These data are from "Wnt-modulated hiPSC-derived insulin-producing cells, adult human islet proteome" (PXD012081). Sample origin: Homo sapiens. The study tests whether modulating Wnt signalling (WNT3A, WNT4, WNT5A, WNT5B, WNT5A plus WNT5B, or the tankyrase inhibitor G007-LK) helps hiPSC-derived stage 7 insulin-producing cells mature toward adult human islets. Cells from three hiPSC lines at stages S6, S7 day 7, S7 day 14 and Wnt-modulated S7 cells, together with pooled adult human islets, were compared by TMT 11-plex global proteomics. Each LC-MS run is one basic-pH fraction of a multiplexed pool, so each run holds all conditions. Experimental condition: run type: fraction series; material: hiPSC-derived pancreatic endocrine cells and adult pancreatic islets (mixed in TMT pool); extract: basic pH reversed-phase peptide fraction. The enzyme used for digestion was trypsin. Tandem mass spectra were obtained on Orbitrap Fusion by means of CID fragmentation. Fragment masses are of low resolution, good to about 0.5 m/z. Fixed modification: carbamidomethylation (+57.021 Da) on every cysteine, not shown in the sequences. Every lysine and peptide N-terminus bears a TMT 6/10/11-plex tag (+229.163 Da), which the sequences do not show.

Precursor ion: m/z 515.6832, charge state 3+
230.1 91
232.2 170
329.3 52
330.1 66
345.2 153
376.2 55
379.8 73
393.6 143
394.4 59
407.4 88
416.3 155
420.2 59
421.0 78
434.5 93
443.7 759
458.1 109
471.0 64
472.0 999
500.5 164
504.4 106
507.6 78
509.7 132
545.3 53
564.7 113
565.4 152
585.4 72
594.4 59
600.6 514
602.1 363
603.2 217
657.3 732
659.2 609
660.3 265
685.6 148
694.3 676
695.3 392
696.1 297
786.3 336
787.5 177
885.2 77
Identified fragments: 472.0: b4(2+), 602.1: y6(2+), 509.7: p-H2O(3+), 504.4: y2, 407.4: b3(2+), 376.2: y1, 545.3: y5(2+)
Rank 1: IIKEVQK - moderate, 80%; or none of these - very low, 20%
Precursor neutral mass: 1544.028 Da